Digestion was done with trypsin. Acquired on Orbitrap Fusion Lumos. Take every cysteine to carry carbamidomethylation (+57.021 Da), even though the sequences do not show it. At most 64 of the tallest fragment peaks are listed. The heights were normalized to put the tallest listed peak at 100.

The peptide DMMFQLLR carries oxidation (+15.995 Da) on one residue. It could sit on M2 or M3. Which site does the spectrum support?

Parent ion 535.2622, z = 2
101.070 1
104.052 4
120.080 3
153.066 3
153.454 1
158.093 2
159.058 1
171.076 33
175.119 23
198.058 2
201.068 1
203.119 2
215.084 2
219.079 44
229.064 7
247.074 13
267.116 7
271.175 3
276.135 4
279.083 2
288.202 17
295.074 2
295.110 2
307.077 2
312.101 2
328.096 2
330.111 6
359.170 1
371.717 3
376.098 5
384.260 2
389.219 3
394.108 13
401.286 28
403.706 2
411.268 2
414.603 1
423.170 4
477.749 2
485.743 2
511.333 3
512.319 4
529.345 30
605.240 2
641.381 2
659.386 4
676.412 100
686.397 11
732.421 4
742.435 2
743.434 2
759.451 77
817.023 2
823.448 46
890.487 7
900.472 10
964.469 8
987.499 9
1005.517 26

M3 is the modified position, so the peptide reads DMM(ox)FQLLR. ion(s): b2 at 247.074 and y6 at 823.448 | fits: M3 | does not fit: M2.

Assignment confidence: high, 99%
Annotated peaks:
m/z 175.119: y1
m/z 288.202: y2
m/z 401.286: y3
m/z 529.345: y4
m/z 676.412: y5
m/z 823.448: y6
m/z 477.749: y7^2
m/z 247.074: b2
m/z 394.108: b3
m/z 158.093: y1-NH3
m/z 271.175: y2-NH3
m/z 384.260: y3-NH3
m/z 511.333: y4-H2O
m/z 512.319: y4-NH3
m/z 659.386: y5-NH3
m/z 759.451: y6-CH4SO
m/z 890.487: y7-CH4SO
m/z 229.064: b2-H2O
m/z 330.111: b3-CH4SO
m/z 376.098: b3-H2O
m/z 605.240: b5-CH4SO
m/z 219.079: a2
m/z 267.116: int. M(ox)F-CO
m/z 276.135: int. FQ
m/z 279.083: int. MM(ox)
m/z 295.110: int. M(ox)F
m/z 389.219: int. FQL
m/z 423.170: int. M(ox)FQ
m/z 101.070: Q immonium
m/z 104.052: M immonium
m/z 120.080: F immonium